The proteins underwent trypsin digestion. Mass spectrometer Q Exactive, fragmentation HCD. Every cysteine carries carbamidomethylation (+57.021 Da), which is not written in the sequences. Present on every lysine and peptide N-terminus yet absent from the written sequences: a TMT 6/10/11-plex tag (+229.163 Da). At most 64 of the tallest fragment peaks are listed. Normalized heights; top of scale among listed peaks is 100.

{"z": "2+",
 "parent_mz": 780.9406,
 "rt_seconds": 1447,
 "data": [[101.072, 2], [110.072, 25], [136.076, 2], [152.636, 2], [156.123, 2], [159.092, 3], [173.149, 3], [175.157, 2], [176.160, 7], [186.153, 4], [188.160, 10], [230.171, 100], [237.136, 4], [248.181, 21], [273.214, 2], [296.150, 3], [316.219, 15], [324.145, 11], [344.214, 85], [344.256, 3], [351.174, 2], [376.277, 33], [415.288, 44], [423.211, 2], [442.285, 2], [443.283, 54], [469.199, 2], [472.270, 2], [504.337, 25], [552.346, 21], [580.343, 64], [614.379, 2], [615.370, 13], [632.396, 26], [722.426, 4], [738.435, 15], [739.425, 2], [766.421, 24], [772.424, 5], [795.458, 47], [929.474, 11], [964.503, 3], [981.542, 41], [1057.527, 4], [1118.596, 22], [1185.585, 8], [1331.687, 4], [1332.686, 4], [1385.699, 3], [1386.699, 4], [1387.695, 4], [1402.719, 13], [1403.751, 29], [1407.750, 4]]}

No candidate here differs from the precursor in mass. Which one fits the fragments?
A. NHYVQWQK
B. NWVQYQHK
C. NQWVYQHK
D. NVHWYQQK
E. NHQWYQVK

D - NVHWYQQK.

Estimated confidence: 0.99
Identified fragments:
101.07 → imm. Q
110.07 → imm. H
136.08 → imm. Y
159.09 → imm. W
230.17 → intact tag
237.14 → int(VH)
296.15 → int(HW-CO)
316.22 → a1
324.15 → int(HW)
344.21 → b1
376.28 → y1
415.29 → a2
443.28 → b2
504.34 → y2
552.35 → a3
580.34 → b3
614.38 → y3-H2O
615.37 → y3-NH3
632.40 → y3
766.42 → b4
772.42 → p-NH3²⁺
795.46 → y4
964.50 → y5-NH3
981.54 → y5
1118.60 → y6